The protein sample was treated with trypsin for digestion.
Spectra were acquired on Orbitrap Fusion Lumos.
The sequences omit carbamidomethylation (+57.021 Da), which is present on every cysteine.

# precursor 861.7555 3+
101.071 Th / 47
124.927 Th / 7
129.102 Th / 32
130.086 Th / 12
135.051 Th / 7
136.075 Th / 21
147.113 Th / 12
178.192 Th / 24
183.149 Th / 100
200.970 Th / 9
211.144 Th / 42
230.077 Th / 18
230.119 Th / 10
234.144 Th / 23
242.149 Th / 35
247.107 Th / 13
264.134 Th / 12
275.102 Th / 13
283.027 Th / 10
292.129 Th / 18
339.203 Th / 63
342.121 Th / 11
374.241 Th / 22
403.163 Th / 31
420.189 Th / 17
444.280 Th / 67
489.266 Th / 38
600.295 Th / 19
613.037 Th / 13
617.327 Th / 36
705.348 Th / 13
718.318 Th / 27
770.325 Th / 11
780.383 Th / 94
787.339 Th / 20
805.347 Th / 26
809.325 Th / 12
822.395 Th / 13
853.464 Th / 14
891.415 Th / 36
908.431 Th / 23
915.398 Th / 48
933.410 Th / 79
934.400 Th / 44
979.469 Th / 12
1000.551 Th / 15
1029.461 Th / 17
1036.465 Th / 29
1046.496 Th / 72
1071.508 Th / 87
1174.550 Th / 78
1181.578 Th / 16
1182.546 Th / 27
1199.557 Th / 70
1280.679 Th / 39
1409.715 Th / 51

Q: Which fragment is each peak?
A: 183.149 (int. PI-CO); 780.383 (y6); 1071.508 (y8); 933.410 (b8); 1174.550 (b10); 1046.496 (b9); 1199.557 (y9); 339.203 (int. LQP); 1409.715 (y11); 915.398 (b8-H2O); 101.071 (imm(Q)); 211.144 (int. PI); 489.266 (y4); 617.327 (y5); 891.415 (y7-NH3); 242.149 (int. QL); 129.102 (y1-H2O); 718.318 (b6); 1182.546 (y9-NH3); 805.347 (b7); 908.431 (y7); 374.241 (y3); 136.075 (imm(Y)); 787.339 (b7-H2O); 600.295 (y9++); 230.077 (int. ND); 292.129 (int. QY); 420.189 (int. QYQ); 1029.461 (b9-NH3); 1181.578 (y9-H2O); 705.348 (y11++); 147.113 (y1); 130.086 (y1-NH3); 264.134 (int. QY-CO)

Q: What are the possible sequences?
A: KMTQNDSQLQPIQYQYQDNIK
Probability: 0.99

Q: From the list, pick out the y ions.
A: y1, y3, y4, y5, y6, y7, y8, y9 and y11.

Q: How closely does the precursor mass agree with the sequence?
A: Calculated m/z 861.7551 implies an error of +0.5 ppm.